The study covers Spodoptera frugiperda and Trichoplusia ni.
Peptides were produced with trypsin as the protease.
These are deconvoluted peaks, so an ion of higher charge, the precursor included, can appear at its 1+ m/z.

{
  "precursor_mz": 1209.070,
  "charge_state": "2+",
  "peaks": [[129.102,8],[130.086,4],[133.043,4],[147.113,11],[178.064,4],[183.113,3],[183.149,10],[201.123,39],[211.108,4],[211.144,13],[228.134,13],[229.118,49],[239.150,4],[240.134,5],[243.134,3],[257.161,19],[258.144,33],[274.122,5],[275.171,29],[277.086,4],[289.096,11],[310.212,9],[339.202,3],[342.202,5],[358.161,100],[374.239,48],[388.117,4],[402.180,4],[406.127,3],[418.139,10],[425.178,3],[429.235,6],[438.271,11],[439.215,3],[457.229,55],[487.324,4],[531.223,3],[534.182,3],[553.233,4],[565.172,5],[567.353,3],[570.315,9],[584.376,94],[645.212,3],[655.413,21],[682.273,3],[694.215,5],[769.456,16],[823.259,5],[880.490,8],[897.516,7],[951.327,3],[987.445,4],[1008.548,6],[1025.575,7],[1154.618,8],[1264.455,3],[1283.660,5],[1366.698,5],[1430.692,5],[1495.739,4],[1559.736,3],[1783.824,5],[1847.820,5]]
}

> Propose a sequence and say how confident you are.
- DIEVIC[Carbamidomethyl]QEM[Oxidation]EEQQNAPIVQK (prob. 99%)

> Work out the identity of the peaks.
358.161: b3
584.376: y5
457.229: b4
229.118: b2
374.239: y3
201.123: a2
258.144: y2-NH3
275.171: y2
655.413: y6
257.161: y2-H2O
769.456: y7
228.134: VQ internal
211.144: PI internal
289.096: C[Carbamidomethyl]Q internal
147.113: y1
438.271: PIVQ internal
418.139: C[Carbamidomethyl]QE internal
183.149: PI-CO internal
570.315: b5
310.212: PIV internal
129.102: y1-H2O
880.490: y8-NH3
1154.618: y10
1025.575: y9
897.516: y8
429.235: a4
1008.548: y9-NH3
565.172: C[Carbamidomethyl]QEM[Oxidation] internal
1283.660: y11
1366.698: y12-CH4SO
1783.824: y15-CH4SO
1430.692: y12
342.202: IEV internal
1847.820: y15
274.122: IC[Carbamidomethyl] internal
130.086: y1-NH3
402.180: IC[Carbamidomethyl]Q internal
1495.739: y13-CH4SO
987.445: b8
133.043: C(cam) immonium
388.117: EM[Oxidation]E-H2O internal
487.324: y4
211.108: b2-H2O
277.086: EM[Oxidation] internal
406.127: EM[Oxidation]E internal
1559.736: y13
534.182: QEM[Oxidation]E internal
567.353: y5-NH3
243.134: IE internal
439.215: b4-H2O
531.223: IC[Carbamidomethyl]QE internal

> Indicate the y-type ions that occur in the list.
y1, y2, y3, y4, y5, y6, y7, y8, y9, y10, y11, y12, y13 and y15.

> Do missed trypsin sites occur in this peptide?
None.

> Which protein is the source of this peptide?
SFRICE_031227 (SFRICE_031227, A0A2H1X3N4, Spodoptera frugiperda), residues 325 to 344 (not unique: other genes encoding it, 2).

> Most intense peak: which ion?
The m/z 358.161 peak is b3, meaning the first 3 residues (DIE), charge 1+.